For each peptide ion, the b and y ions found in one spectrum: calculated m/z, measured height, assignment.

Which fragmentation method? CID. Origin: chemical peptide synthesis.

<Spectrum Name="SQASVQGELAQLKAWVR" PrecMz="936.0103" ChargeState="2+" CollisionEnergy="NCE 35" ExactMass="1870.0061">
<data>
  <peak Mz="274.187" h="2" ann="y2"/>
  <peak Mz="287.135" h="2" ann="b3"/>
  <peak Mz="374.167" h="3" ann="b4"/>
  <peak Mz="460.267" h="25" ann="y3"/>
  <peak Mz="473.235" h="3" ann="b5"/>
  <peak Mz="486.293" h="2" ann="y8^2"/>
  <peak Mz="531.304" h="52" ann="y4"/>
  <peak Mz="601.294" h="4" ann="b6"/>
  <peak Mz="607.356" h="1" ann="y10^2"/>
  <peak Mz="635.867" h="4" ann="y11^2"/>
  <peak Mz="658.315" h="2" ann="b7"/>
  <peak Mz="659.399" h="42" ann="y5"/>
  <peak Mz="699.896" h="14" ann="y12^2"/>
  <peak Mz="706.381" h="1" ann="b14^2"/>
  <peak Mz="749.430" h="18" ann="y13^2"/>
  <peak Mz="772.483" h="38" ann="y6"/>
  <peak Mz="787.358" h="4" ann="b8"/>
  <peak Mz="792.946" h="40" ann="y14^2"/>
  <peak Mz="799.420" h="1" ann="b15^2"/>
  <peak Mz="828.465" h="57" ann="y15^2"/>
  <peak Mz="892.494" h="5" ann="y16^2"/>
  <peak Mz="900.442" h="57" ann="b9"/>
  <peak Mz="900.541" h="57" ann="y7"/>
  <peak Mz="971.479" h="71" ann="b10"/>
  <peak Mz="971.578" h="71" ann="y8"/>
  <peak Mz="1084.663" h="55" ann="y9"/>
  <peak Mz="1099.538" h="7" ann="b11"/>
  <peak Mz="1212.622" h="16" ann="b12"/>
  <peak Mz="1213.705" h="24" ann="y10"/>
  <peak Mz="1270.727" h="100" ann="y11"/>
  <peak Mz="1340.717" h="6" ann="b13"/>
  <peak Mz="1398.785" h="66" ann="y12"/>
  <peak Mz="1411.754" h="18" ann="b14"/>
  <peak Mz="1497.854" h="11" ann="y13"/>
  <peak Mz="1584.886" h="7" ann="y14"/>
  <peak Mz="1597.833" h="7" ann="b15"/>
  <peak Mz="1655.923" h="7" ann="y15"/>
  <peak Mz="1696.902" h="13" ann="b16"/>
</data>
</Spectrum>

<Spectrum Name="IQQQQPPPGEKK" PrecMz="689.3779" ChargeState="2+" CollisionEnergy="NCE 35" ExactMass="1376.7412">
<data>
  <peak Mz="242.150" h="5" ann="b2"/>
  <peak Mz="275.208" h="4" ann="y2"/>
  <peak Mz="370.208" h="7" ann="b3"/>
  <peak Mz="376.719" h="1" ann="y7^2"/>
  <peak Mz="404.250" h="1" ann="y3"/>
  <peak Mz="440.748" h="1" ann="y8^2"/>
  <peak Mz="461.272" h="1" ann="y4"/>
  <peak Mz="498.267" h="6" ann="b4"/>
  <peak Mz="558.325" h="5" ann="y5"/>
  <peak Mz="568.807" h="9" ann="y10^2"/>
  <peak Mz="616.325" h="1" ann="b11^2"/>
  <peak Mz="626.326" h="22" ann="b5"/>
  <peak Mz="632.836" h="2" ann="y11^2"/>
  <peak Mz="655.377" h="12" ann="y6"/>
  <peak Mz="723.378" h="3" ann="b6"/>
  <peak Mz="752.430" h="100" ann="y7"/>
  <peak Mz="820.431" h="2" ann="b7"/>
  <peak Mz="880.489" h="5" ann="y8"/>
  <peak Mz="917.484" h="1" ann="b8"/>
  <peak Mz="974.505" h="1" ann="b9"/>
  <peak Mz="1008.547" h="7" ann="y9"/>
  <peak Mz="1103.548" h="7" ann="b10"/>
  <peak Mz="1136.606" h="10" ann="y10"/>
  <peak Mz="1231.643" h="2" ann="b11"/>
  <peak Mz="1264.664" h="1" ann="y11"/>
</data>
</Spectrum>

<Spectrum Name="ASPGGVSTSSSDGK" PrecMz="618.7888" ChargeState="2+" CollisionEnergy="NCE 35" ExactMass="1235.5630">
<data>
  <peak Mz="204.134" h="1" ann="y2"/>
  <peak Mz="256.129" h="1" ann="b3"/>
  <peak Mz="313.151" h="1" ann="b4"/>
  <peak Mz="319.161" h="1" ann="y3"/>
  <peak Mz="341.156" h="1" ann="y7^2"/>
  <peak Mz="370.172" h="1" ann="b5"/>
  <peak Mz="406.193" h="1" ann="y4"/>
  <peak Mz="434.206" h="1" ann="y9^2"/>
  <peak Mz="469.241" h="2" ann="b6"/>
  <peak Mz="491.228" h="1" ann="y11^2"/>
  <peak Mz="493.225" h="1" ann="y5"/>
  <peak Mz="539.754" h="100" ann="y12^2"/>
  <peak Mz="556.273" h="1" ann="b7"/>
  <peak Mz="580.257" h="1" ann="y6"/>
  <peak Mz="583.270" h="1" ann="y13^2"/>
  <peak Mz="657.320" h="1" ann="b8"/>
  <peak Mz="681.305" h="1" ann="y7"/>
  <peak Mz="744.352" h="1" ann="b9"/>
  <peak Mz="768.337" h="6" ann="y8"/>
  <peak Mz="831.384" h="1" ann="b10"/>
  <peak Mz="867.405" h="1" ann="y9"/>
  <peak Mz="918.416" h="1" ann="b11"/>
  <peak Mz="924.427" h="1" ann="y10"/>
  <peak Mz="981.448" h="1" ann="y11"/>
  <peak Mz="1033.443" h="1" ann="b12"/>
  <peak Mz="1078.501" h="2" ann="y12"/>
  <peak Mz="1090.465" h="1" ann="b13"/>
  <peak Mz="1165.533" h="1" ann="y13"/>
</data>
</Spectrum>

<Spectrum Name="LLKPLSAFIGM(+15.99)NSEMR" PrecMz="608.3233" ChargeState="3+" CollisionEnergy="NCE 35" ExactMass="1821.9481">
<data>
  <peak Mz="175.119" h="3" ann="y1"/>
  <peak Mz="226.665" h="1" ann="b4^2"/>
  <peak Mz="227.175" h="5" ann="b2"/>
  <peak Mz="283.207" h="1" ann="b5^2"/>
  <peak Mz="306.159" h="3" ann="y2"/>
  <peak Mz="326.723" h="6" ann="b6^2"/>
  <peak Mz="355.270" h="14" ann="b3"/>
  <peak Mz="362.242" h="7" ann="b7^2"/>
  <peak Mz="392.160" h="14" ann="y6^2"/>
  <peak Mz="420.671" h="35" ann="y7^2"/>
  <peak Mz="435.776" h="33" ann="b8^2"/>
  <peak Mz="452.323" h="4" ann="b4"/>
  <peak Mz="477.213" h="100" ann="y8^2"/>
  <peak Mz="492.318" h="47" ann="b9^2"/>
  <peak Mz="520.829" h="39" ann="b10^2"/>
  <peak Mz="522.234" h="19" ann="y4"/>
  <peak Mz="550.747" h="8" ann="y9^2"/>
  <peak Mz="565.407" h="19" ann="b5"/>
  <peak Mz="586.265" h="54" ann="y10^2"/>
  <peak Mz="594.346" h="37" ann="b11^2"/>
  <peak Mz="629.781" h="26" ann="y11^2"/>
  <peak Mz="636.277" h="7" ann="y5"/>
  <peak Mz="652.439" h="37" ann="b6"/>
  <peak Mz="686.323" h="9" ann="y12^2"/>
  <peak Mz="723.476" h="19" ann="b7"/>
  <peak Mz="759.405" h="15" ann="b14^2"/>
  <peak Mz="783.312" h="36" ann="y6"/>
  <peak Mz="798.897" h="24" ann="y14^2"/>
  <peak Mz="824.925" h="18" ann="b15^2"/>
  <peak Mz="840.334" h="80" ann="y7"/>
  <peak Mz="855.439" h="20" ann="y15^2"/>
  <peak Mz="870.545" h="49" ann="b8"/>
  <peak Mz="953.418" h="6" ann="y8"/>
  <peak Mz="983.629" h="26" ann="b9"/>
  <peak Mz="1040.650" h="12" ann="b10"/>
</data>
</Spectrum>

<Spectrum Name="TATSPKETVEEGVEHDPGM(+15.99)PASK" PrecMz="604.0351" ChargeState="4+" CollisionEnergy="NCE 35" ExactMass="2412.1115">
<data>
  <peak Mz="173.092" h="3" ann="b2"/>
  <peak Mz="201.621" h="3" ann="y4^2"/>
  <peak Mz="234.145" h="1" ann="y2"/>
  <peak Mz="274.140" h="3" ann="b3"/>
  <peak Mz="275.139" h="1" ann="y5^2"/>
  <peak Mz="305.182" h="1" ann="y3"/>
  <peak Mz="319.148" h="1" ann="y9^3"/>
  <peak Mz="352.176" h="7" ann="y7^2"/>
  <peak Mz="358.185" h="2" ann="b7^2"/>
  <peak Mz="361.172" h="3" ann="b4"/>
  <peak Mz="362.162" h="2" ann="y10^3"/>
  <peak Mz="395.185" h="2" ann="y11^3"/>
  <peak Mz="402.235" h="13" ann="y4"/>
  <peak Mz="408.709" h="3" ann="b8^2"/>
  <peak Mz="414.192" h="2" ann="y12^3"/>
  <peak Mz="457.207" h="7" ann="y13^3"/>
  <peak Mz="458.225" h="10" ann="b5"/>
  <peak Mz="458.243" h="10" ann="b9^2"/>
  <peak Mz="478.219" h="7" ann="y9^2"/>
  <peak Mz="500.221" h="18" ann="y14^3"/>
  <peak Mz="522.764" h="11" ann="b10^2"/>
  <peak Mz="532.590" h="5" ann="b15^3"/>
  <peak Mz="542.740" h="23" ann="y10^2"/>
  <peak Mz="549.270" h="6" ann="y5"/>
  <peak Mz="570.932" h="14" ann="b16^3"/>
  <peak Mz="586.320" h="44" ann="b6"/>
  <peak Mz="587.285" h="34" ann="b11^2"/>
  <peak Mz="592.274" h="40" ann="y11^2"/>
  <peak Mz="603.283" h="1" ann="b17^3"/>
  <peak Mz="615.796" h="4" ann="b12^2"/>
  <peak Mz="620.785" h="73" ann="y12^2"/>
  <peak Mz="622.290" h="7" ann="b18^3"/>
  <peak Mz="665.330" h="9" ann="b13^2"/>
  <peak Mz="671.302" h="7" ann="b19^3"/>
  <peak Mz="685.306" h="100" ann="y13^2"/>
  <peak Mz="703.344" h="17" ann="y7"/>
  <peak Mz="703.653" h="17" ann="b20^3"/>
  <peak Mz="714.000" h="39" ann="y20^3"/>
  <peak Mz="715.362" h="8" ann="b7"/>
  <peak Mz="727.332" h="13" ann="b21^3"/>
  <peak Mz="729.852" h="5" ann="b14^2"/>
  <peak Mz="749.828" h="94" ann="y14^2"/>
  <peak Mz="756.343" h="4" ann="b22^3"/>
  <peak Mz="771.362" h="15" ann="y22^3"/>
  <peak Mz="798.381" h="9" ann="b15^2"/>
  <peak Mz="799.362" h="14" ann="y15^2"/>
  <peak Mz="816.410" h="12" ann="b8"/>
  <peak Mz="818.371" h="7" ann="y8"/>
  <peak Mz="855.894" h="3" ann="b16^2"/>
  <peak Mz="904.421" h="1" ann="b17^2"/>
  <peak Mz="914.407" h="2" ann="y17^2"/>
  <peak Mz="915.478" h="17" ann="b9"/>
  <peak Mz="955.430" h="1" ann="y9"/>
  <peak Mz="978.454" h="1" ann="y18^2"/>
  <peak Mz="1006.449" h="3" ann="b19^2"/>
  <peak Mz="1026.981" h="2" ann="y19^2"/>
  <peak Mz="1044.521" h="4" ann="b10"/>
  <peak Mz="1070.497" h="1" ann="y20^2"/>
  <peak Mz="1090.494" h="1" ann="b21^2"/>
  <peak Mz="1121.021" h="1" ann="y21^2"/>
  <peak Mz="1156.539" h="1" ann="y22^2"/>
  <peak Mz="1173.563" h="1" ann="b11"/>
  <peak Mz="1230.585" h="1" ann="b12"/>
  <peak Mz="1240.563" h="1" ann="y12"/>
  <peak Mz="1595.755" h="1" ann="b15"/>
</data>
</Spectrum>

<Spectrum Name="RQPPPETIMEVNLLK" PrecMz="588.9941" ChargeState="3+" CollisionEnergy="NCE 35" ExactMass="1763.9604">
<data>
  <peak Mz="187.144" h="2" ann="y3^2"/>
  <peak Mz="240.140" h="3" ann="b4^2"/>
  <peak Mz="244.166" h="10" ann="y4^2"/>
  <peak Mz="260.197" h="16" ann="y2"/>
  <peak Mz="285.167" h="11" ann="b2"/>
  <peak Mz="353.188" h="5" ann="b6^2"/>
  <peak Mz="358.221" h="15" ann="y6^2"/>
  <peak Mz="373.281" h="13" ann="y3"/>
  <peak Mz="382.220" h="2" ann="b3"/>
  <peak Mz="403.711" h="17" ann="b7^2"/>
  <peak Mz="460.253" h="71" ann="b8^2"/>
  <peak Mz="479.272" h="3" ann="b4"/>
  <peak Mz="480.283" h="18" ann="y8^2"/>
  <peak Mz="487.324" h="31" ann="y4"/>
  <peak Mz="525.774" h="69" ann="b9^2"/>
  <peak Mz="595.328" h="5" ann="y10^2"/>
  <peak Mz="639.829" h="28" ann="b11^2"/>
  <peak Mz="692.381" h="6" ann="y12^2"/>
  <peak Mz="696.851" h="23" ann="b12^2"/>
  <peak Mz="705.368" h="18" ann="b6"/>
  <peak Mz="715.435" h="52" ann="y6"/>
  <peak Mz="740.908" h="21" ann="y13^2"/>
  <peak Mz="753.393" h="49" ann="b13^2"/>
  <peak Mz="806.416" h="19" ann="b7"/>
  <peak Mz="809.935" h="100" ann="b14^2"/>
  <peak Mz="846.475" h="55" ann="y7"/>
  <peak Mz="919.500" h="18" ann="b8"/>
  <peak Mz="959.559" h="8" ann="y8"/>
  <peak Mz="1050.540" h="5" ann="b9"/>
  <peak Mz="1060.607" h="1" ann="y9"/>
</data>
</Spectrum>

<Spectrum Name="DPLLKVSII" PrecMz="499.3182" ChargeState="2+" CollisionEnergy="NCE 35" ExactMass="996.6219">
<data>
  <peak Mz="213.087" h="10" ann="b2"/>
  <peak Mz="245.186" h="13" ann="y2"/>
  <peak Mz="280.194" h="1" ann="y5^2"/>
  <peak Mz="284.179" h="1" ann="b5^2"/>
  <peak Mz="326.171" h="61" ann="b3"/>
  <peak Mz="332.218" h="3" ann="y3"/>
  <peak Mz="377.229" h="2" ann="b7^2"/>
  <peak Mz="393.278" h="26" ann="y7^2"/>
  <peak Mz="431.286" h="9" ann="y4"/>
  <peak Mz="433.771" h="24" ann="b8^2"/>
  <peak Mz="439.255" h="60" ann="b4"/>
  <peak Mz="441.805" h="23" ann="y8^2"/>
  <peak Mz="559.381" h="100" ann="y5"/>
  <peak Mz="567.350" h="7" ann="b5"/>
  <peak Mz="666.419" h="12" ann="b6"/>
  <peak Mz="672.465" h="78" ann="y6"/>
  <peak Mz="753.451" h="28" ann="b7"/>
  <peak Mz="785.549" h="26" ann="y7"/>
  <peak Mz="866.535" h="87" ann="b8"/>
  <peak Mz="882.602" h="1" ann="y8"/>
</data>
</Spectrum>